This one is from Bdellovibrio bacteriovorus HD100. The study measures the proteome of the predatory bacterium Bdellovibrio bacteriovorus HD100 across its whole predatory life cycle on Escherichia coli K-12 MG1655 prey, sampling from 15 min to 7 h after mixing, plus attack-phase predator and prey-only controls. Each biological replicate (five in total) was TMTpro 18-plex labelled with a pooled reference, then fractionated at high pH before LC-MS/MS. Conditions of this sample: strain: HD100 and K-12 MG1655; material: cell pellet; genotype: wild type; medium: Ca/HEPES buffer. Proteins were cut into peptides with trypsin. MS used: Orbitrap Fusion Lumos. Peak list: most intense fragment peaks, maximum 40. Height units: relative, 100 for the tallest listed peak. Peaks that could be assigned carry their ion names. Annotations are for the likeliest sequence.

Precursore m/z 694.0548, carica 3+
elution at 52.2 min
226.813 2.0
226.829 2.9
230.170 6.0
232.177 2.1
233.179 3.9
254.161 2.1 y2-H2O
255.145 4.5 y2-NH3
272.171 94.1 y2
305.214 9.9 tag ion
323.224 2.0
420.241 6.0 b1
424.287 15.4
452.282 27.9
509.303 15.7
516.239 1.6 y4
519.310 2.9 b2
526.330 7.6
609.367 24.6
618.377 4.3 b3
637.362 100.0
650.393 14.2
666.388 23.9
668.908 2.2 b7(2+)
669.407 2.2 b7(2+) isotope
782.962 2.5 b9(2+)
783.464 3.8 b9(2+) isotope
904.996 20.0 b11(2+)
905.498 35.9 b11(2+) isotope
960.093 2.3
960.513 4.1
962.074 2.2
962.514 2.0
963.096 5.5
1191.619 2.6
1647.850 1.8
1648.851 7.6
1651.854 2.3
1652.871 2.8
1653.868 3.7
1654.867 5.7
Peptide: [+304.2071]-DVVSAQK[+304.2071]LDEDPR
Match confidence: 99%
Modified residues: a TMTpro tag on the N-terminus and a TMTpro tag on K7
Intensity explained: 40%
Bonds covered: 6 of 12
Stretches of unproven order: S4-K7, L8-D9, E10-D11, P12-R13